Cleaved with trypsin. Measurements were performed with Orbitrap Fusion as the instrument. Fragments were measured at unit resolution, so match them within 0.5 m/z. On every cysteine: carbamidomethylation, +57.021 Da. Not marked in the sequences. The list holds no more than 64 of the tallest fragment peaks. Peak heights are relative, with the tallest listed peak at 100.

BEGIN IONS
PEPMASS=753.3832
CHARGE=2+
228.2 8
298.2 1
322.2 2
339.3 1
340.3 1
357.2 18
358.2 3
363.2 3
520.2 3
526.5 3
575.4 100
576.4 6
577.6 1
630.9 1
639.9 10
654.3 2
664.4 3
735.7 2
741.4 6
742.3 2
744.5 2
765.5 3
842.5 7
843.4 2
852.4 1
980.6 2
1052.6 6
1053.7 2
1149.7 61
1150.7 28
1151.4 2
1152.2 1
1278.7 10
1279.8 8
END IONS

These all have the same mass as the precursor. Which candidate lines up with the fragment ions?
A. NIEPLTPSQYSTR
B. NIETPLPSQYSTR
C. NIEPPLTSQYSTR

Result: C, NIEPPLTSQYSTR. Matches (b and y ions) = 14 for A, 13 for B and 16 for C.

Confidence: 0.99
Labelled peaks: 363.2 [y3], 526.5 [y4], 654.3 [y5], 741.4 [y6], 842.5 [y7], 1052.6 [y9], 1149.7 [y10], 575.4 [y10++], 1278.7 [y11], 639.9 [y11++], 228.2 [b2], 357.2 [b3], 664.4 [b6], 765.5 [b7], 852.4 [b8], 980.6 [b9], 339.3 [b3-H2O], 358.2 [b3 isotope], 742.3 [y6 isotope], 843.4 [y7 isotope], 1053.7 [y9 isotope], 1150.7 [y10 isotope], 1279.8 [y11 isotope]